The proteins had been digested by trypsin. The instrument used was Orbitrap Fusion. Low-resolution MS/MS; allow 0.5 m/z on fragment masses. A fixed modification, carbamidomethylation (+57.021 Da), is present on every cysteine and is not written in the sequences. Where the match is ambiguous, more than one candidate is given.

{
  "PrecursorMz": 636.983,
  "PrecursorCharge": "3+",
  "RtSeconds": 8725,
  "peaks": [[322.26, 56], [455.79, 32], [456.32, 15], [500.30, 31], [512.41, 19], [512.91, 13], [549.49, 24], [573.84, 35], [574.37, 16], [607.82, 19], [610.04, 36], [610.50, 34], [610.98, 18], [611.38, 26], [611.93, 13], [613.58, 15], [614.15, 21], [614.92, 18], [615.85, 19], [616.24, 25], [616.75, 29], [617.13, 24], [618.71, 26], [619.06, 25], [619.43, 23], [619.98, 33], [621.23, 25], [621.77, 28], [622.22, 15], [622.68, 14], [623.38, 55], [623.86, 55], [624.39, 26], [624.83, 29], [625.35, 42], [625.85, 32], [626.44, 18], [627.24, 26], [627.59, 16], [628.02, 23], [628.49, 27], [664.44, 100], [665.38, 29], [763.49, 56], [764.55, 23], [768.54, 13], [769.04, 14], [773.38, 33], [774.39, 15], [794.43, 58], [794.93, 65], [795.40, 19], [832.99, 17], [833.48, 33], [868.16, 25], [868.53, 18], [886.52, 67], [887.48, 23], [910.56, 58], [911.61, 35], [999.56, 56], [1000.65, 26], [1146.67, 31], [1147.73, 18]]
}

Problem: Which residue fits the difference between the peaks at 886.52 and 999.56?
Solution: Here the gap is 113.04, a match for leucine or isoleucine (L/I) with its residue mass of 113.08.

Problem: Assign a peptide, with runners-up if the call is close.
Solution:
1. DEEGQDVLLFVDNIFR (confident)

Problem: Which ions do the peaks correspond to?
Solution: 322.26: y2, 549.49: y4, 664.44: y5, 763.49: y6, 910.56: y7, 455.79: y7^2, 512.41: y8^2, 618.71: y10^2, 768.54: y13^2, 832.99: y14^2, 773.38: b7, 886.52: b8, 999.56: b9, 500.30: b9^2, 1146.67: b10, 573.84: b10^2, 623.38: b11^2, 794.43: b14^2, 868.16: b15^2, 665.38: y5+i, 764.55: y6+i, 774.39: b7+i, 887.48: b8+i, 911.61: y7+i, 1000.65: b9+i, 1147.73: b10+i